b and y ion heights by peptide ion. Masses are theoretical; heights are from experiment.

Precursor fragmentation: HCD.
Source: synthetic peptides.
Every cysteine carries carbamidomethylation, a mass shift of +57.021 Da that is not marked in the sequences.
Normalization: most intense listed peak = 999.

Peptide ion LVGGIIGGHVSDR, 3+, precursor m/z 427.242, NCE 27
175.119; 120 (y1)
213.160; 230 (b2)
290.146; 10 (y2)
307.156; 50 (y5++)
327.203; 50 (b4)
335.667; 50 (y6++)
364.178; 220 (y7++)
377.178; 110 (y3)
420.720; 529 (y8++)
476.246; 100 (y4)
477.262; 70 (y9++)
505.773; 80 (y10++)
534.283; 999 (y11++)
583.817; 180 (y12++)
613.305; 70 (y5)
670.327; 150 (y6)
727.348; 859 (y7)
840.432; 320 (y8)

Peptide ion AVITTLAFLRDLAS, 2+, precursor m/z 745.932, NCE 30
106.050; 40 (y1)
171.113; 470 (b2)
177.087; 120 (y2)
284.197; 300 (b3)
290.171; 10 (y3)
385.245; 200 (b4)
486.292; 100 (b5)
543.837; 20 (b10++)
561.299; 300 (y5)
599.376; 90 (b6)
601.351; 60 (b11++)
670.413; 80 (b7)
674.383; 290 (y6)
817.482; 60 (b8)
821.452; 619 (y7)
892.489; 999 (y8)
1005.573; 500 (y9)
1086.667; 80 (b10)
1106.620; 420 (y10)
1201.694; 270 (b11)
1207.668; 559 (y11)
1314.778; 90 (b12)
1320.752; 150 (y12)

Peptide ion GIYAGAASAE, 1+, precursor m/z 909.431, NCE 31
148.060; 170 (y1)
171.113; 110 (b2)
219.098; 340 (y2)
306.130; 360 (y3)
334.176; 999 (b3)
377.167; 200 (y4)
405.213; 280 (b4)
448.204; 110 (y5)
462.235; 410 (b5)
533.272; 749 (b6)
604.309; 430 (b7)
691.341; 200 (b8)
739.326; 130 (y8)

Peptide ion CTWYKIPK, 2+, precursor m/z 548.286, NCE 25
147.113; 110 (y1)
244.166; 999 (y2)
262.086; 350 (b2)
357.250; 130 (y3)
417.747; 50 (y6++)
448.165; 120 (b3)
468.271; 50 (y7++)
475.234; 10 (b7++)
485.345; 80 (y4)
611.228; 100 (b4)
648.408; 230 (y5)
739.323; 110 (b5)
834.487; 460 (y6)
852.407; 719 (b6)
935.535; 60 (y7)

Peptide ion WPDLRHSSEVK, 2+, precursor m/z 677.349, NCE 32
147.113; 879 (y1)
246.181; 899 (y2)
284.139; 80 (b2)
375.224; 70 (y3)
399.166; 210 (b3)
462.256; 70 (y4)
478.270; 829 (y8++)
535.783; 300 (y9++)
549.288; 180 (y5)
554.762; 639 (b9++)
584.309; 999 (y10++)
604.296; 350 (b10++)
668.352; 829 (b5)
686.347; 160 (y6)
805.410; 90 (b6)
842.448; 140 (y7)
955.532; 480 (y8)
1070.559; 340 (y9)
1108.517; 729 (b9)
1167.612; 470 (y10)
1207.585; 260 (b10)